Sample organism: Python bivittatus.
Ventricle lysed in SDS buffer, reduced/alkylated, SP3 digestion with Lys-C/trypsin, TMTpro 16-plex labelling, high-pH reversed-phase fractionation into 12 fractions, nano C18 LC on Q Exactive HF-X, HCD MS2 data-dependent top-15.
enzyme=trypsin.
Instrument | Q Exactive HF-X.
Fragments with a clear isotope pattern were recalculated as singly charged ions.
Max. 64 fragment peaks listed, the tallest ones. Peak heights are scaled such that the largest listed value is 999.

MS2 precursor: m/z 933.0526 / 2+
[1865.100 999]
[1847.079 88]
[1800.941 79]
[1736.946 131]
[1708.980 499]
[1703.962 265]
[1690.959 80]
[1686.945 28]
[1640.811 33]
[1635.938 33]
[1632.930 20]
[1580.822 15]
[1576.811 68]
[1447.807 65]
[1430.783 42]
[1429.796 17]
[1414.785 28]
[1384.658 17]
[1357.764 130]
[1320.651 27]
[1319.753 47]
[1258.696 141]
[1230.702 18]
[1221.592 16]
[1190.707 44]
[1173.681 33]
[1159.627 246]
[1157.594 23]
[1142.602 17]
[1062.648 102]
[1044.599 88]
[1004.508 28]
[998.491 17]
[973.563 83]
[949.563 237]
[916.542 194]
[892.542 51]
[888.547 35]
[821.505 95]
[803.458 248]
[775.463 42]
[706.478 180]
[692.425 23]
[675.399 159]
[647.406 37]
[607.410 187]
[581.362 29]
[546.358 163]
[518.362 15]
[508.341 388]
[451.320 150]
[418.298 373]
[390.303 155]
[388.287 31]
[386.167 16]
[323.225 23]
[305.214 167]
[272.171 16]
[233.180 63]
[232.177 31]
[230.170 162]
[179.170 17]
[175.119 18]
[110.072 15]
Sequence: [TMTpro]-IQEQLGADVVGK[TMTpro]
Match confidence: 0.99
Mods: a TMTpro tag on the N-terminus and a TMTpro tag on K12 | Elemental formula: C70[13C]14H143N17[15N]4O25 | Precursor error: -0.5 ppm | Bonds covered: 11 of 11 | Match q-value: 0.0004 | From protein: Phosphomannomutase (PMM2, A0A9F3W0M4) | Location: 25-36 | Measured neutral mass: 1864.091 Da | Residues whose order the peaks leave open: none
Assignments: intact tag (305.214), internal QEQ (386.167), a1 (390.303), b1 (418.298), y1 (451.320), y2 (508.341), a2 (518.362), b2 (546.358), y3 (607.410), a3 (647.406), b3 (675.399), y4 (706.478), a4 (775.463), b4 (803.458), y5 (821.505), a5 (888.547), y6 (892.542), b5 (916.542), y7 (949.563), b6 (973.563), b7 (1044.599), y8 (1062.648), b8-NH3 (1142.602), b8 (1159.627), y9-NH3 (1173.681), y9 (1190.707), a9 (1230.702), b9 (1258.696), y10 (1319.753), b10 (1357.764), b11 (1414.785), y11-H2O (1429.796), y11-NH3 (1430.783), y11 (1447.807), parent (1865.100)